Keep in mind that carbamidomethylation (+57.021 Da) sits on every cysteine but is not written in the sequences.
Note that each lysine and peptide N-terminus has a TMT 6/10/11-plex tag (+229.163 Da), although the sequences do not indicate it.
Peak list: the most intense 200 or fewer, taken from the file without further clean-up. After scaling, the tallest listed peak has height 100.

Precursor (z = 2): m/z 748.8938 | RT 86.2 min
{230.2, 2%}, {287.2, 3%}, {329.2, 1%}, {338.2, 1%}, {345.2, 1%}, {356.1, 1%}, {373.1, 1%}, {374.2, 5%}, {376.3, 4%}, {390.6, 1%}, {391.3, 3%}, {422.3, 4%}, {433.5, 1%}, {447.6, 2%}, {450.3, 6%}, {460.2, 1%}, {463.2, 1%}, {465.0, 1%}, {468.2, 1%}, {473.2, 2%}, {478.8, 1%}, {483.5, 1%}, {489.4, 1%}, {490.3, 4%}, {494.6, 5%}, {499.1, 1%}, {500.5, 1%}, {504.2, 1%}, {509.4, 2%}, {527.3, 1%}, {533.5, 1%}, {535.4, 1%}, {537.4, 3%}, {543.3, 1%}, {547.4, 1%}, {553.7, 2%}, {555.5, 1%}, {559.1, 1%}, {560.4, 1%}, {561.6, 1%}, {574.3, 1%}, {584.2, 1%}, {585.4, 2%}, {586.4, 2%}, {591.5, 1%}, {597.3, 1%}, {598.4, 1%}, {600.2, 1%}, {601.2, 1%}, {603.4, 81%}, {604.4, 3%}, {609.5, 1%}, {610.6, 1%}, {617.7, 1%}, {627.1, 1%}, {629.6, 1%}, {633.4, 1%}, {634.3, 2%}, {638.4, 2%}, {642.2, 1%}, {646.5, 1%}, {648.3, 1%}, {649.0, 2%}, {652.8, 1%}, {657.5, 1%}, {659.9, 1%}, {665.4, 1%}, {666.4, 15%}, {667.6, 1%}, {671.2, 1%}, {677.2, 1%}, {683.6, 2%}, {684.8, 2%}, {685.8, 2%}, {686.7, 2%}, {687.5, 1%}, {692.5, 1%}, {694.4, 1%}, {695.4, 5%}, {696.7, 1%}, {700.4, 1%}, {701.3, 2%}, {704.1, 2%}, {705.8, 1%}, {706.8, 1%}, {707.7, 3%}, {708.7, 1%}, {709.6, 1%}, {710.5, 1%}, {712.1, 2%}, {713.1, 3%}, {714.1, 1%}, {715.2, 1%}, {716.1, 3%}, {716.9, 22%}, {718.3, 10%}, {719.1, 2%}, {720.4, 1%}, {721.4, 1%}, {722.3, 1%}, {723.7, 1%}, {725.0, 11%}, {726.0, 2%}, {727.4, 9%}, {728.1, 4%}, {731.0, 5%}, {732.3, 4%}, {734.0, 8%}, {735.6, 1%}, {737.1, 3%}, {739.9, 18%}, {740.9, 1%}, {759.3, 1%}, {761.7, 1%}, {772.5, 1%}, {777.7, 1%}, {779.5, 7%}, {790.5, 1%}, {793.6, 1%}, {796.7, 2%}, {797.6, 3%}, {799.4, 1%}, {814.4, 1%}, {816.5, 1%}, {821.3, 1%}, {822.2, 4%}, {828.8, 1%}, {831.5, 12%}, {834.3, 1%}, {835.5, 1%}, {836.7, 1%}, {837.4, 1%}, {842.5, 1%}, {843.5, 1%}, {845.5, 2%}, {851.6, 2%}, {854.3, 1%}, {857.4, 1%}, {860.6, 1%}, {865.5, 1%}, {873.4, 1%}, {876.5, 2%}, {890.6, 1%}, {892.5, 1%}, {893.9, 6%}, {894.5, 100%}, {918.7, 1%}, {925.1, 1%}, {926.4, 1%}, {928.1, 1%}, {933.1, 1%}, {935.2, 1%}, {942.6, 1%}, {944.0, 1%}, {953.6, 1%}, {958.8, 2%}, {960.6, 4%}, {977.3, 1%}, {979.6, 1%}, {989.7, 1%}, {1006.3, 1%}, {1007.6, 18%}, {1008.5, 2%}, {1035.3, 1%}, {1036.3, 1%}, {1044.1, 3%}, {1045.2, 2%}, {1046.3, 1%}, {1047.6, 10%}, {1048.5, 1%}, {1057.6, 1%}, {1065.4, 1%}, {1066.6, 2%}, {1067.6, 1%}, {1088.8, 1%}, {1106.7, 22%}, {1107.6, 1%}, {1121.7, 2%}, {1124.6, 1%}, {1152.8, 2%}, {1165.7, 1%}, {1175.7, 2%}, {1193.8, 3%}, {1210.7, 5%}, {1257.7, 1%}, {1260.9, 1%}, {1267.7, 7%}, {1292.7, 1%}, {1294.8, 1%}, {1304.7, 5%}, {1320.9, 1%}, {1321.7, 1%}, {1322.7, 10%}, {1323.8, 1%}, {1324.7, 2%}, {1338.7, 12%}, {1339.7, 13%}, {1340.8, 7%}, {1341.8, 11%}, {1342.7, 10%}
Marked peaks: 391.3 y3 +SER, 490.3 y4 +V, 603.4 y5 +I, 718.3 y6 +D, 831.5 y7 +L, 960.6 y8 +E, 1047.6 y9 +S, 1210.7 y10 +Y, 450.3 b2 +GY, 537.4 b3 +S, 666.4 b4 +E, 779.5 b5 +L, 894.5 b6 +D, 1007.6 b7 +I, 1106.7 b8 +V, 1193.8 b9 +S, 1322.7 b10 +E, 374.2 y3-NH3, 473.2 y4-NH3, 585.4 y5-H2O, 1175.7 b9-H2O, 1304.7 b10-H2O, 422.3 a2, 638.4 a4, 739.9 parent-H2O++, 604.4 y5 M+1, 667.6 b4 M+1, 1008.5 b7 M+1, 1048.5 y9 M+1, 1107.6 b8 M+1, 1323.8 b10 M+1
Best candidate: GYSELDIVSER - very strong
Mods: only the fixed ones
Explained intensity: 53%
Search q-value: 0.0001
Organism: Homo sapiens
Precursor neutral mass: 1495.773 Da

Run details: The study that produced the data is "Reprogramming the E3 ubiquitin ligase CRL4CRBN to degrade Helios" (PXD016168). This sample is of Homo sapiens origin. Sample conditions: run type: fraction series; strain: Jurkat; material: cells; health: T-cell acute lymphoblastic leukemia cell line; time: 4 hours; tmt channels: vehicle (DMSO) x3, ALV1 1 µM, ALV2 1 µM; fraction: 12. Peptides were generated by digestion with trypsin. Instrument = Orbitrap Fusion Lumos; fragmentation = CID. Fragment tolerance: 0.5 m/z.